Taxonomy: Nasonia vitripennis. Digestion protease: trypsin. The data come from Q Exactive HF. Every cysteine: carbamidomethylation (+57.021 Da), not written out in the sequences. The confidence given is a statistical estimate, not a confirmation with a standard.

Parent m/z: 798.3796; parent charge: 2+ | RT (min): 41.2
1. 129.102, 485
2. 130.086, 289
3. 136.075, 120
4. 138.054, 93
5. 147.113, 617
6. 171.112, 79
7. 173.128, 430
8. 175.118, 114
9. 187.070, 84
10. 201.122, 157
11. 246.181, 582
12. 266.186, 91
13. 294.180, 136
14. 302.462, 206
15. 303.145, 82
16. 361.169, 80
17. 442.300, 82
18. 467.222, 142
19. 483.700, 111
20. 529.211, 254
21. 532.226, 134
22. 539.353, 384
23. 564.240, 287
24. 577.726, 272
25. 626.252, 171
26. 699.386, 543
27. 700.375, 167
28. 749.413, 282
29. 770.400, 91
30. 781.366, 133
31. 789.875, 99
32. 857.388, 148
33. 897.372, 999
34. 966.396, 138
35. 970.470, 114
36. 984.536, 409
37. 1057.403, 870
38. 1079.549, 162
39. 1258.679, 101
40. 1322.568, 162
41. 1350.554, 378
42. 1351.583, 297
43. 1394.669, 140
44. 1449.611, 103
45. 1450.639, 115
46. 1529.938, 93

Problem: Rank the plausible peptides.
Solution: YREDFADCPPVVK - confident, 99%

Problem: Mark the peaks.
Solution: 897.372: b_7, 1057.403: b_8, 147.113: y_1, 246.181: y_2, 699.386: y_6, 129.102: y_1-H2O, 539.353: y_5, 1350.554: b_11, 130.086: y_1-NH3, 564.240: b_4, 577.726: b_9++, 529.211: b_8++, 626.252: b_10++, 294.180: internal-PPV, 136.075: imm Y, 789.875: parent-NH3++, 187.070: internal-AD, 303.145: b_2-NH3, 442.300: y_4

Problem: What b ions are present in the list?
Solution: b4, b7, b8, b9, b10 and b11.

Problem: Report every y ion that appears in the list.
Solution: y1, y2, y4, y5 and y6.